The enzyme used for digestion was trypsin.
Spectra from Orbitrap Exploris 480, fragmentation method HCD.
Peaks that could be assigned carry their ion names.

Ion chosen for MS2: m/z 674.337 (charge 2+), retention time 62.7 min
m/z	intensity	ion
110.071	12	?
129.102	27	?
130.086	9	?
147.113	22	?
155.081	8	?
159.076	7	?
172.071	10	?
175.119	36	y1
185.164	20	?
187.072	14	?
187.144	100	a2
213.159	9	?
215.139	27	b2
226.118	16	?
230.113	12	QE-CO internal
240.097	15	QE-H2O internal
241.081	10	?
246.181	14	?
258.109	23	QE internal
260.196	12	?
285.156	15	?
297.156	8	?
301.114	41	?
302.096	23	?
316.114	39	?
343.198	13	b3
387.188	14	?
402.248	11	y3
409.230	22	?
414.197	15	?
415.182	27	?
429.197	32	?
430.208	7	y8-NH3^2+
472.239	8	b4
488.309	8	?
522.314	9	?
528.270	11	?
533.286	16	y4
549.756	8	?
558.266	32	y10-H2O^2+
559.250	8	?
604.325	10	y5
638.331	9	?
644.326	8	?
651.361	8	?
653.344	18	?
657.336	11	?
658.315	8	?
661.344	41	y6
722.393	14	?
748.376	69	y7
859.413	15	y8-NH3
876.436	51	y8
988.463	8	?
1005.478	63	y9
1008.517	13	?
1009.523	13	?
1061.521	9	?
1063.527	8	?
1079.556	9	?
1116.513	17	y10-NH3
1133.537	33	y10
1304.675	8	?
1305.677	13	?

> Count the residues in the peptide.
The peptide is 12 residues long.

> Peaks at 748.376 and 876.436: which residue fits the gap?
The step is 128.060; glutamine (Q) has residue mass 128.059 and matches it.

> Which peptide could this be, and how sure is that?
  TLQEQSGAMNIR	99%

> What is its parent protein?
Vacuolar protein sorting-associated protein 52 homolog (Vps52, Q8C754), residues 146 to 157.